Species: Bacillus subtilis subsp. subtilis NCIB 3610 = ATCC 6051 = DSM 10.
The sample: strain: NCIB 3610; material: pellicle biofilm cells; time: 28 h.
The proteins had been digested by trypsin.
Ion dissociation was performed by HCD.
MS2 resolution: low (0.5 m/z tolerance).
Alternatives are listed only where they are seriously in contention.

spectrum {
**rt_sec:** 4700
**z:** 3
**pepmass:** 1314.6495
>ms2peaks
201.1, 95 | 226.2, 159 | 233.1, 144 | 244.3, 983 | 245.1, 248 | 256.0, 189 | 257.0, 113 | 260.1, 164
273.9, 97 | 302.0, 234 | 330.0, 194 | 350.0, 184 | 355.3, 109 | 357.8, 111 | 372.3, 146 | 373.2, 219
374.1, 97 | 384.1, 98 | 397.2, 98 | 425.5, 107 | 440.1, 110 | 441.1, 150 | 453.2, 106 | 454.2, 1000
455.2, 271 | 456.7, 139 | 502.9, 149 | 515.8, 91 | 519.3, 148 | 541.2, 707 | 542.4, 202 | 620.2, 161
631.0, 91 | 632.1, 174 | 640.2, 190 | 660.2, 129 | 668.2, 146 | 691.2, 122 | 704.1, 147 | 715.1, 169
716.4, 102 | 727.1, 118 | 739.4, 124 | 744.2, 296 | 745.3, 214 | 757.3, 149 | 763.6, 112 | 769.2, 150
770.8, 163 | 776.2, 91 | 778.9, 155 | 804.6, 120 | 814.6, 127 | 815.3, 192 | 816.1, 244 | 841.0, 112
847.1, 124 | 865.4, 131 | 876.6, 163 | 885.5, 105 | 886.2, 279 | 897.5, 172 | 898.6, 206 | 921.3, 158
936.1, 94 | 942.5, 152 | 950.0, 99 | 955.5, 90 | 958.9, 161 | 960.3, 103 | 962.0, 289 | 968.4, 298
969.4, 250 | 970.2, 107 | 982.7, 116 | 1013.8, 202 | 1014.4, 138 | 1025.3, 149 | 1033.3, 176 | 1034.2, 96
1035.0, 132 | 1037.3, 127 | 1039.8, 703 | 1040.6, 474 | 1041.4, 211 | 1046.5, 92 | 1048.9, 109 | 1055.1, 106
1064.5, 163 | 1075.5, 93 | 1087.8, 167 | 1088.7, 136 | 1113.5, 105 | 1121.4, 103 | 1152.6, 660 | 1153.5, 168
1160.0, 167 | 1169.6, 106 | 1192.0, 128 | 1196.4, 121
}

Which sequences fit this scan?
DWAEELAAFSQSAHLLQQAEYWSQIAAEQVSPLPK (confidence 0.99)

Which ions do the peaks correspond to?
244.3	y(2)
302.0	b(2)
373.2	b(3)
454.2	y(4)
455.2	y(4) isotope
541.2	y(5)
542.4	y(5) isotope
640.2	y(6)
744.2	b(6)
815.3	b(7)
885.5	b(16)++
886.2	b(8)
897.5	y(8)
958.9	y(17)++
968.4	y(9)
1033.3	b(9)
1034.2	b(9) isotope
1039.8	y(10) or b(19)-H2O++
1048.9	b(19)++
1113.5	b(20)++
1152.6	y(11)
1153.5	y(11) isotope

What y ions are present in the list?
y2, y4, y5, y6, y8, y9, y11 and y17.

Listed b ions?
b2, b3, b6, b7, b8, b9, b16, b19 and b20.

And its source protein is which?
Surfactin synthase subunit 2 (srfAB, Q04747), residues 3291 to 3325.

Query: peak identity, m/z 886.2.
The peak at m/z 886.2 belongs to b(8), i.e. the first 8 residues (DWAEELAA), charge 1+.